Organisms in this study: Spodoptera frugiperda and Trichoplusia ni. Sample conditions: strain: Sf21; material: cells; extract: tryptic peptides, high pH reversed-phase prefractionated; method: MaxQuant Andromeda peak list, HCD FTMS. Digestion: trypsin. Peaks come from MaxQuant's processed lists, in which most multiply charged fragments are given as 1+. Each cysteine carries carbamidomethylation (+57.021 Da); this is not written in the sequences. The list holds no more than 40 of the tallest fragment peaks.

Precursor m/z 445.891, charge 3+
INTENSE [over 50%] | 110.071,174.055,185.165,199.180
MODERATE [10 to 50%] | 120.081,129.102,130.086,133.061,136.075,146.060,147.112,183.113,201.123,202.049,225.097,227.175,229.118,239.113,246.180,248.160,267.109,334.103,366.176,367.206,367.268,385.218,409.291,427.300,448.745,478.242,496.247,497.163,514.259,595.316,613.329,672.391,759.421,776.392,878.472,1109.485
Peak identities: y1 +K 147.112, y2 +T 248.160, y3 +H 385.218, y4 +E 514.259, y5 +V 613.329, y6 +Y 776.392, y8 +DW[Dioxidation] 1109.485, b2 +IL 227.175, y1-H2O 129.102, y1-NH3 130.086, y3-H2O 367.206, y4-H2O 496.247, y5-H2O 595.316, a2 199.180, int. LD-CO 201.123, int. LD 229.118, int. HT 239.113, int. EH 267.109, int. DW[Dioxidation] 334.103, int. VEH 366.176, int. DW[Dioxidation]Y 497.163, imm. H 110.071, imm. Y 136.075
Top hit: ILDW[Dioxidation]YVEHTK [very likely, 90%]
Modified residues: dioxidation on W4
Molecular formula: C62H90N14O19
Calculated monoisotopic mass: 1334.6507 Da
Explained intensity: 63%
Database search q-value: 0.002
Precursor neutral mass: 1334.651 Da